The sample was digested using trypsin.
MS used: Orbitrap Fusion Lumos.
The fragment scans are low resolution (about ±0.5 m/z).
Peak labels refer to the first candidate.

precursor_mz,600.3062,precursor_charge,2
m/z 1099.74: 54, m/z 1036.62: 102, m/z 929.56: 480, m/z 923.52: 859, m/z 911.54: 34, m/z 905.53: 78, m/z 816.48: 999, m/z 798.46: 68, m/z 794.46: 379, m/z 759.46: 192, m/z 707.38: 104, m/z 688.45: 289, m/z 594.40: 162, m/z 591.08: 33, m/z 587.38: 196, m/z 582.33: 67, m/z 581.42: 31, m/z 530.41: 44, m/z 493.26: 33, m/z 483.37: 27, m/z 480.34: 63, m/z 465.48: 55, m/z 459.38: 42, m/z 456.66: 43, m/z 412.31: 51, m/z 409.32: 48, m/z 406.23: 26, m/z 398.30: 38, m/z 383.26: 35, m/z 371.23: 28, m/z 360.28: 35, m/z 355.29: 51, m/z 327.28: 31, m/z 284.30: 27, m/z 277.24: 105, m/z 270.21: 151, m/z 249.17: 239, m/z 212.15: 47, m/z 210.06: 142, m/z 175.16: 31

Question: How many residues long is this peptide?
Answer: Peptide length = 10 residues.

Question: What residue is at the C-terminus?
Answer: Arginine, R.

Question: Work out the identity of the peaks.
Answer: y1+ = 175.16 | y3+ = 409.32 | y4+ = 480.34 | y5+ = 594.40 | y6+ = 707.38 | y7+ = 794.46 | y8+ = 923.52 | y9+ = 1036.62 | b2+ = 277.24 | b3+ = 406.23 | b4+ = 493.26 | y8-H2O+ = 905.53 | a2+ = 249.17

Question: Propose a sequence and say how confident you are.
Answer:
1. YLESLNAYAR, probability 0.99

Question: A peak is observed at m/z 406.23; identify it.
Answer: It is b3+ at m/z 406.23: the first 3 residues (YLE), charge 1+.

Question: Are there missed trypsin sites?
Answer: Count: 0.

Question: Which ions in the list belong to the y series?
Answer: y1, y3, y4, y5, y6, y7, y8 and y9.

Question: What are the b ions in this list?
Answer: b2, b3 and b4.